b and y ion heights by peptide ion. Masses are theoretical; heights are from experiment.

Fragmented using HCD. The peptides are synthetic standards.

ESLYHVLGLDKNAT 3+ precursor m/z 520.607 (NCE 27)
120.066 394 y(1)
191.103 56 y(2)
217.082 70 b(2)
274.637 28 y(5)(2+)
305.146 42 y(3)
331.179 141 y(6)(2+)
359.690 42 y(7)(2+)
365.182 28 b(6)(2+)
416.232 42 y(8)(2+)
433.241 183 y(4)
534.296 295 y(10)(2+)
548.267 957 y(5)
615.828 464 y(11)(2+)
630.288 56 b(5)
661.352 169 y(6)
672.370 211 y(12)(2+)
685.359 28 b(12)(2+)
715.886 169 y(13)(2+)
718.373 999 y(7)
720.878 42 b(13)(2+)
729.357 70 b(6)
831.457 169 y(8)
899.462 28 b(8)
930.525 70 y(9)
1127.573 14 b(10)

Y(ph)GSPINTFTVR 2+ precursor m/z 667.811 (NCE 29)
175.119 110 y(1)
274.187 50 y(2)
301.058 120 b(2)
375.235 150 y(3)
388.090 270 b(3)
474.269 999 y(8)(2+)
517.785 150 y(9)(2+)
522.303 240 y(4)
598.227 80 b(5)
623.351 270 y(5)
712.270 10 b(6)
737.394 789 y(6)
850.478 170 y(7)
947.531 699 y(8)
960.386 10 b(8)
1034.563 30 y(9)
1091.584 30 y(10)

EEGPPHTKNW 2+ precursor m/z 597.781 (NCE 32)
205.097 689 y(1)
259.092 370 b(2)
316.114 110 b(3)
319.140 579 y(2)
343.174 70 y(5)(2+)
391.701 130 y(6)(2+)
413.167 50 b(4)
440.227 669 y(7)(2+)
447.235 340 y(3)
468.738 999 y(8)(2+)
495.736 200 b(9)(2+)
533.259 110 y(9)(2+)
548.283 370 y(4)
647.278 200 b(6)
685.342 350 y(5)
748.326 250 b(7)
782.394 999 y(6)
876.421 330 b(8)
879.447 539 y(7)
936.469 919 y(8)
990.464 430 b(9)
1065.511 70 y(9)

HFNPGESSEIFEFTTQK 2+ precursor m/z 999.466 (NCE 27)
147.113 60 y(1)
275.171 80 y(2)
285.135 939 b(2)
376.219 160 y(3)
399.178 679 b(3)
477.267 130 y(4)
496.230 40 b(4)
624.335 160 y(5)
682.294 150 b(6)
687.802 60 b(12)(2+)
753.378 110 y(6)
769.326 40 b(7)
800.380 320 y(14)(2+)
857.402 130 y(15)(2+)
900.446 210 y(7)
930.936 40 y(16)(2+)
985.401 90 b(9)
1013.530 110 y(8)
1098.485 170 b(10)
1142.573 60 y(9)
1229.605 80 y(10)
1245.553 80 b(11)
1316.637 200 y(11)
1374.596 180 b(12)
1445.679 40 y(12)
1502.701 80 y(13)
1521.664 100 b(13)
1599.754 999 y(14)
1622.712 50 b(14)
1713.797 609 y(15)
1860.865 80 y(16)

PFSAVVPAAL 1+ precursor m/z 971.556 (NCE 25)
245.128 30 b(2)
332.160 60 b(3)
371.229 210 y(4)
403.198 160 b(4)
470.297 130 y(5)
502.266 689 b(5)
601.334 999 b(6)
698.387 40 b(7)
769.424 50 b(8)
840.461 130 b(9)

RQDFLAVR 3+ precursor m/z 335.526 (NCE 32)
175.119 440 y(1)
274.187 120 y(2)
285.167 120 b(2)
345.224 639 y(3)
400.194 999 b(3)
458.309 210 y(4)
547.262 270 b(4)
660.346 20 b(5)

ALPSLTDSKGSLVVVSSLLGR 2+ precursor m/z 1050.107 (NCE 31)
175.119 60 y(1)
185.128 40 b(2)
232.140 30 y(2)
345.224 20 y(3)
369.213 20 b(4)
545.341 20 y(5)
632.373 110 y(6)
698.372 30 b(7)
701.425 30 y(14)(2+)
731.441 90 y(7)
809.462 50 y(16)(2+)
830.509 90 y(8)
866.004 30 y(17)(2+)
909.520 30 y(18)(2+)
913.499 20 b(9)
929.578 90 y(9)
958.047 999 y(19)(2+)
1014.589 40 y(20)(2+)
1042.662 50 y(10)
1129.694 70 y(11)
1186.715 400 y(12)
1269.705 30 b(13)
1314.810 70 y(13)
1401.842 150 y(14)
1516.869 110 y(15)
1617.917 170 y(16)
1731.001 30 y(17)
1818.033 30 y(18)
1915.086 30 y(19)

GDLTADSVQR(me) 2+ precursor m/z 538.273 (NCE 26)
173.056 40 b(2)
189.135 60 y(1)
286.140 200 b(3)
317.193 80 y(2)
387.187 240 b(4)
395.706 80 y(7)(2+)
416.262 70 y(3)
452.248 120 y(8)(2+)
458.225 60 b(5)
503.294 240 y(4)
573.251 20 b(6)
618.321 689 y(5)
689.358 999 y(6)
790.405 749 y(7)
903.489 40 y(8)

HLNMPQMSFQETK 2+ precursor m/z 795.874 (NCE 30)
147.113 110 y(1)
248.160 230 y(2)
251.150 999 b(2)
365.193 350 b(3)
377.203 60 y(3)
496.234 370 b(4)
505.262 90 y(4)
548.261 10 y(9)(2+)
613.781 10 y(10)(2+)
652.330 100 y(5)
721.345 90 b(6)
739.362 190 y(6)
852.385 110 b(7)
870.403 140 y(7)
939.418 70 b(8)
998.461 30 y(8)
1086.486 80 b(9)
1095.514 989 y(9)
1214.545 60 b(10)
1226.554 190 y(10)
1340.597 609 y(11)
1343.587 90 b(11)
1444.635 20 b(12)
1453.681 130 y(12)